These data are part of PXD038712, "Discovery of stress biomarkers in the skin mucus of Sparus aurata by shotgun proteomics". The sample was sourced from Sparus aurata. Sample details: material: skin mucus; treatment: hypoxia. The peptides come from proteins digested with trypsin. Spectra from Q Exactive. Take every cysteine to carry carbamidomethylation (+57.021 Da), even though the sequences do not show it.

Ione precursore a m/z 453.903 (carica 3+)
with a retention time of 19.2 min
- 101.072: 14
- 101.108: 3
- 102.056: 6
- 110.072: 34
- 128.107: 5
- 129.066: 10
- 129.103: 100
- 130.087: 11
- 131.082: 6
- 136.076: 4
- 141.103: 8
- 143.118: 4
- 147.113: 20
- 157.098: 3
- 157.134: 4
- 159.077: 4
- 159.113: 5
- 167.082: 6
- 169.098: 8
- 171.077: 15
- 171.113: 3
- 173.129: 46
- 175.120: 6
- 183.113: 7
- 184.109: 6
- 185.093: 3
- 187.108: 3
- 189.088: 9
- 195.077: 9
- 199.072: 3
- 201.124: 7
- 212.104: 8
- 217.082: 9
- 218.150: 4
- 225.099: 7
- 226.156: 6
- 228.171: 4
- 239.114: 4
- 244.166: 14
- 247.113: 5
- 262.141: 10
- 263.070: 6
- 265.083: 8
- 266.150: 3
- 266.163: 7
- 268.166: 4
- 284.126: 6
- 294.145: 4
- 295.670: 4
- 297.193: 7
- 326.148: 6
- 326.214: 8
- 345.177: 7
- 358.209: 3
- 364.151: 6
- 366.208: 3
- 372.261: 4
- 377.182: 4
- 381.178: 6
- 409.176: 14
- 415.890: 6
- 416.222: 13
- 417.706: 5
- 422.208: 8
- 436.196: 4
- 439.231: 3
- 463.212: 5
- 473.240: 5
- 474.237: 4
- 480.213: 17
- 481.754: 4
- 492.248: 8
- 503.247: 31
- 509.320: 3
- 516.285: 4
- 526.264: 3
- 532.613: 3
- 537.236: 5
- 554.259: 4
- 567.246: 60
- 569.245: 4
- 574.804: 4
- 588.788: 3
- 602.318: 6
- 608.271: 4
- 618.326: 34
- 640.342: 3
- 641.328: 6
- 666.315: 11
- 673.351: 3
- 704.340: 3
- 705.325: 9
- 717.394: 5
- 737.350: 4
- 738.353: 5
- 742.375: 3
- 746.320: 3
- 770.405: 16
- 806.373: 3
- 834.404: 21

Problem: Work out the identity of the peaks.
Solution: 147.113 y1 +K | 262.141 y2 +D | 409.176 y3 +M(ox) | 480.213 y4 +A | 567.246 y5 +S | 284.126 y5++ | 666.315 y6 +V | 737.350 y7 +A | 834.404 y8 +P | 417.706 y8++ | 481.754 y9++ +K | 574.804 y11++ +SV | 415.890 y12+++ +P | 212.104 b2 +NP | 129.103 y1-H2O | 130.087 y1-NH3 | 345.177 y3-CH4SO | 503.247 y5-CH4SO | 602.318 y6-CH4SO | 673.351 y7-CH4SO | 770.405 y8-CH4SO | 473.240 y9-NH3++ | 195.077 b2-NH3 | 381.178 b4-NH3 | 184.109 a2 | 268.166 int PAV | 297.193 int KPA | 101.108 imm(K)

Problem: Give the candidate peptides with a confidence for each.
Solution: NPSVKPAVSAM(ox)DK
Match confidence: 99%
Alternative assignments: nothing close